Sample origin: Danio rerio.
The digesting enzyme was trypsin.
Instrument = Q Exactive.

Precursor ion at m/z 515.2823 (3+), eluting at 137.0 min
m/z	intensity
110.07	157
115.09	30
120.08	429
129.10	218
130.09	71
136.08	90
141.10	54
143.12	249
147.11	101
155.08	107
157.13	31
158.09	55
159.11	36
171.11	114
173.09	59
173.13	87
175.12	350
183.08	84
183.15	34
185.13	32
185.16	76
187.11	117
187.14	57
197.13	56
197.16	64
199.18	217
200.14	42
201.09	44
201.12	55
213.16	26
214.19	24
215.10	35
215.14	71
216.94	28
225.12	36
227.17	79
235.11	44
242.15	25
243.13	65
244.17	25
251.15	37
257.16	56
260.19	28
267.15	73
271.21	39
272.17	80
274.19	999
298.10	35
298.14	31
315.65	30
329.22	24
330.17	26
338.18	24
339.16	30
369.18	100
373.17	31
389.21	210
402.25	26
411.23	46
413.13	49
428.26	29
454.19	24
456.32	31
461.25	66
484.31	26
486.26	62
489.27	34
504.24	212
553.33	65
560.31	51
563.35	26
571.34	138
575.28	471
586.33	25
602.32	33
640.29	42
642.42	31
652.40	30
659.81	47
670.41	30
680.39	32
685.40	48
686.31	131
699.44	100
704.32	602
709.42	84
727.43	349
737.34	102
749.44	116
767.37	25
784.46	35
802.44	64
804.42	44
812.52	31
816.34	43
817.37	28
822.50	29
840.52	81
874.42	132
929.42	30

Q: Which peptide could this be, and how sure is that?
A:
1. KILESVGIEADDVR (prob. 99%)

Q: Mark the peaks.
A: y2 at 274.19; y6 at 704.32; y5 at 575.28; y1 at 175.12; b7 at 727.43; internal-GI-CO at 143.12; internal-IL-CO at 199.18; y4 at 504.24; y3 at 389.21; b5 at 571.34; y8 at 874.42; y6-H2O at 686.31; internal-SV at 187.11; internal-GI at 171.11; a7 at 699.44; b7-H2O at 709.42; internal-EA-H2O at 183.08; b8 at 840.52; internal-IL at 227.17; internal-LE-CO at 215.14; internal-LE at 243.13; b5-H2O at 553.33; internal-EA-CO at 173.09; y2-NH3 at 257.16; y1-NH3 at 158.09; internal-EA at 201.09; internal-SV-CO at 159.11; internal-LE-H2O at 225.12; internal-DV at 215.10; internal-ESVG at 373.17; a6 at 642.42; a4 at 456.32; a8 at 812.52; b6-H2O at 652.40; b6 at 670.41; b8-H2O at 822.50; internal-LES at 330.17; b4 at 484.31; a2 at 214.19

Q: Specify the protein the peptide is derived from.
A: Large ribosomal subunit protein P2 (rplp2b, A7E2K4), residues 25 to 38.